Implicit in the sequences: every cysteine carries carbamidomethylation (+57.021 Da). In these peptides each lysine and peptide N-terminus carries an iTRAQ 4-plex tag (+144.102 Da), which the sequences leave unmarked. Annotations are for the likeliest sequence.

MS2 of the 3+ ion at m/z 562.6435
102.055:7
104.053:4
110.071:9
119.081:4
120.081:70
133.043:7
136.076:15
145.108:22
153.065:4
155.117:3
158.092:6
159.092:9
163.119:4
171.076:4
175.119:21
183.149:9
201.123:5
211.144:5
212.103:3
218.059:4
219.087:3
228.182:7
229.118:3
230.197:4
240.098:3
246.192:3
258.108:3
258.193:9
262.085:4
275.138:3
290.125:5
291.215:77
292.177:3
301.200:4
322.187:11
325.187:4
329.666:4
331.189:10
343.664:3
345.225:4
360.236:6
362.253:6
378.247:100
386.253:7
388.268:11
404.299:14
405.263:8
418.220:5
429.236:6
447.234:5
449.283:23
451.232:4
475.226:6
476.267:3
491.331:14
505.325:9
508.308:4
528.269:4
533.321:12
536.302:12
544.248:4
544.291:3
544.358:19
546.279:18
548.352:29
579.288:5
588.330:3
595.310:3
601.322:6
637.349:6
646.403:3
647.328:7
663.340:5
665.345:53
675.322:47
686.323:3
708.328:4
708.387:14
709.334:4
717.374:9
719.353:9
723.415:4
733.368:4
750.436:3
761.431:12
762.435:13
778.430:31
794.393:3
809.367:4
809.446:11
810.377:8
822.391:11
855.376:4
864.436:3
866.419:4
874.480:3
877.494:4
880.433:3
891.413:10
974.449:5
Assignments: y2 = 378.247, y1 = 291.215, imm F = 120.081, b4 = 665.345, b5 = 778.430, y4 = 548.352, cleaved tag = 145.108, y5 = 708.387, y3 = 491.331, b3 = 536.302, b1 = 258.193, b2 = 405.263, imm C(cam) = 133.043, b4-H2O = 647.328, imm E = 102.055, a4 = 637.349, y2-H2O = 360.236, VT internal = 201.123, TC internal = 262.085, a1 = 230.197, a3 = 508.308, CG internal = 218.059, imm M = 104.053, b6 = 877.494, a5 = 750.436
Potential peptides:
1. LFMELVTCGLSK (near certain)
Mods: only the fixed ones | Error: -2.9 ppm | Matched intensity: 49% | Bonds covered: 11 of 11 | Protein match: Small ribosomal subunit protein mS31 (Mrps31, Q61733) | Protein positions: 338-349 | Taxon: Mus musculus | Measured neutral mass: 1684.909 Da | Order not shown by the fragments: none

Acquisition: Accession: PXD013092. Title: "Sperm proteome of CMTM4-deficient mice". The sample is from Mus musculus. Recorded for this sample: material: sperm; itraq mix: Cmtm4 knockout and wild type. The digest was prepared with trypsin. The mass spectrometer was Q Exactive.